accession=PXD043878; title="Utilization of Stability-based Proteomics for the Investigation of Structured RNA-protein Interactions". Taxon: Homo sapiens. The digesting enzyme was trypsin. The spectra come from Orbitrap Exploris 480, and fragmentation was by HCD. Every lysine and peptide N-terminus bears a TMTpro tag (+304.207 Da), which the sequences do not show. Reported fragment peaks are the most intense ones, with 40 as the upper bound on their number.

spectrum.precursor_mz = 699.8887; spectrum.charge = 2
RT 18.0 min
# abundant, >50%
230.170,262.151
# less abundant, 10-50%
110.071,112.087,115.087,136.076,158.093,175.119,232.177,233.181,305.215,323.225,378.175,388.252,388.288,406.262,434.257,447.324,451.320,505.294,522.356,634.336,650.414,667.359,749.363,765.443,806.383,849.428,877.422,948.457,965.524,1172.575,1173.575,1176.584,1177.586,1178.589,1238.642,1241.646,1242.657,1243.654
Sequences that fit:
#1 EAEDGAAK (prob. 0.99)
Elemental formula: C47[13C]14H101N11[15N]4O21; Share of listed intensity explained: 38%; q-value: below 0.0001; From protein: Structural maintenance of chromosomes protein 2 (SMC2, O95347); Organism: Homo sapiens
Labelled peaks: 305.215 -> whole tag, 406.262 -> a1, 434.257 -> b1, 451.320 -> y1, 505.294 -> b2, 522.356 -> y2, 634.336 -> b3, 650.414 -> y4, 749.363 -> b4, 765.443 -> y5, 806.383 -> b5, 849.428 -> a6, 877.422 -> b6, 948.457 -> b7, 965.524 -> y7